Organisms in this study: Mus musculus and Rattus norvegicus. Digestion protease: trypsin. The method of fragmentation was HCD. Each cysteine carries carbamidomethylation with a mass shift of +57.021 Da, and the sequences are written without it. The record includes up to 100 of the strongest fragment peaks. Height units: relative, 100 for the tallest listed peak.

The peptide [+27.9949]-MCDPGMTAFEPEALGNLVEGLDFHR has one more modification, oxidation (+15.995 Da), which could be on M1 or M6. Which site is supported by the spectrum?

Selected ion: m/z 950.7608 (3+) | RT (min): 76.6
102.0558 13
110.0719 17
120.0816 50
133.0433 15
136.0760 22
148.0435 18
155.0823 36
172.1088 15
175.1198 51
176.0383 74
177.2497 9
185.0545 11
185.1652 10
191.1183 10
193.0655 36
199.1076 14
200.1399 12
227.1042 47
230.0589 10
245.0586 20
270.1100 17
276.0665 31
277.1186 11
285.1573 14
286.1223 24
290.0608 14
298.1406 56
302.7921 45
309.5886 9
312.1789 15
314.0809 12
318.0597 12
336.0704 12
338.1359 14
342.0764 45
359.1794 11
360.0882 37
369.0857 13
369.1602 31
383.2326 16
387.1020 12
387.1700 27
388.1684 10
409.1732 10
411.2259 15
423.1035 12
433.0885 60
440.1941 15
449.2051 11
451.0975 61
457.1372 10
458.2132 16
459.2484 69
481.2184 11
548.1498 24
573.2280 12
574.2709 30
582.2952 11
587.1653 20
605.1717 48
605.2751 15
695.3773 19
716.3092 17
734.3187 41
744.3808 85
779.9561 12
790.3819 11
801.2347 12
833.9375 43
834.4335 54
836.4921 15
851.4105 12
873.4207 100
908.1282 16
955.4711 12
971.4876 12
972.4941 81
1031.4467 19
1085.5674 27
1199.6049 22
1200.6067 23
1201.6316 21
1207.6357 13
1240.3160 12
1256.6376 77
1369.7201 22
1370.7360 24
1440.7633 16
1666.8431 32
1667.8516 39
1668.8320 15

b1+ at 176.0383, b3+ at 451.0975 and b5+ at 605.1717: consistent with M1, not with M6. Modification site M1, peptide [+27.9949]-M[+15.9949]CDPGMTAFEPEALGNLVEGLDFHR.

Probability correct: 0.90
Interpreted peaks: 175.1198 = y1+ | 312.1789 = y2+ | 459.2484 = y3+ | 574.2709 = y4+ | 744.3808 = y6+ | 873.4207 = y7+ | 972.4941 = y8+ | 1085.5674 = y9+ | 1199.6049 = y10+ | 1256.6376 = y11+ | 1369.7201 = y12+ | 1440.7633 = y13+ | 1666.8431 = y15+ | 833.9375 = y15++ | 1200.6067 = y22++ | 176.0383 = b1+ | 336.0704 = b2+ | 451.0975 = b3+ | 548.1498 = b4+ | 605.1717 = b5+ | 955.4711 = y8-NH3+ | 318.0597 = b2-H2O+ | 433.0885 = b3-H2O+ | 587.1653 = b5-H2O+ | 148.0435 = a1+ | 423.1035 = a3+ | 155.0823 = int(PG) | 199.1076 = int(EP-CO) | 227.1042 = int(EP) | 270.1100 = int(DPG) | 276.0665 = int(CD) | 277.1186 = int(FE) | 285.1573 = int(LGN) | 286.1223 = int(PGM) | 298.1406 = int(PEA) | 387.1700 = int(PGMT) | 411.2259 = int(PEAL) | 449.2051 = int(TAFE) | 605.2751 = int(PGMTAF) | 102.0558 = imm E | 110.0719 = imm H | 120.0816 = imm F | 133.0433 = imm C(cam) | 834.4335 = y15++ 13C | 1667.8516 = y15+ 13C